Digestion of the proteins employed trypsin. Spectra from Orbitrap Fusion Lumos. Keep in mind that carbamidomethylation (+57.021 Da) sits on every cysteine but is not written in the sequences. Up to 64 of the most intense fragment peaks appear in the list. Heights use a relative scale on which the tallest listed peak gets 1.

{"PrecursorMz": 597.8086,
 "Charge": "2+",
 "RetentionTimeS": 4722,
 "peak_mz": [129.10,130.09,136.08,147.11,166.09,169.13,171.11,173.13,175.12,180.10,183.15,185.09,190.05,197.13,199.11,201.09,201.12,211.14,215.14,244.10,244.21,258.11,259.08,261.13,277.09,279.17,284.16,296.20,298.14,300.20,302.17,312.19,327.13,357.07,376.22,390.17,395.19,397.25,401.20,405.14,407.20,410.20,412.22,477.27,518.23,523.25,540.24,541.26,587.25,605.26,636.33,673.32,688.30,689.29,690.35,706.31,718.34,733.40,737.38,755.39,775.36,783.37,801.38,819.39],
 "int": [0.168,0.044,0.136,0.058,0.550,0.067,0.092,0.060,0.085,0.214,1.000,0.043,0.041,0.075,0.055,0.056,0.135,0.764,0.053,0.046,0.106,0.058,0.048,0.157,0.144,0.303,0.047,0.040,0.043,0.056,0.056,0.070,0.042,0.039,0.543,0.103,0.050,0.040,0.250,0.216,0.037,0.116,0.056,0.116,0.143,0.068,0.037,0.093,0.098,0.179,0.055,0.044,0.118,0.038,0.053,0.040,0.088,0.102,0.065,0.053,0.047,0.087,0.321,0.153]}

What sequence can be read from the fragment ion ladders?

The uncharged mass of the precursor at m/z 597.8086 (2+) is 1193.603 Da.

y series from the C-terminal end, starting value H2O + H+ (19.018):
y1 166.09: +147.07 = F
y2 279.17: +113.08 = L/I
y3 376.22: +97.05 = P
y4 477.27: +101.05 = T
Difference between MH+ and the last y ion: 717.34 = an unassigned stretch

Series: b; read from: N-terminus; start: a proton (1.007):
b2 261.13: +260.12 = a gap that could be L/I + M(+15.99), or P + Y
b3 390.17: +129.04 = E
b4 518.23: +128.06 = Q
b5 605.26: +87.03 = S
b6 718.34: +113.08 = L/I
b7 819.39: +101.05 = T
The gap from the last b ion to the whole peptide (MH+, less water) is 357.21, which corresponds to an unassigned stretch

What the steps support is <gap 260.12>EQSLTPLF; they leave the rest open. L stands for leucine or isoleucine, which have the same mass.

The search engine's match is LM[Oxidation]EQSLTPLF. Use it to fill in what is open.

LM[Oxidation] weighs 260.119, for the gap of 260.12.
The peptide's calculated mass is 1193.600 Da.

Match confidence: 0.99
Annotated peaks: y1 at 166.09 | b2-CH4SO at 197.13 | b2 at 261.13 | y2 at 279.17 | int SLT-H2O at 284.16 | int SLT at 302.17 | int LTP at 312.19 | y3 at 376.22 | b3 at 390.17 | int M[Oxidation]EQ at 405.14 | y4 at 477.27 | b4 at 518.23 | b5-CH4SO at 541.26 | b5-H2O at 587.25 | b5 at 605.26 | a6 at 690.35 | b6 at 718.34 | b7-H2O at 801.38 | b7 at 819.39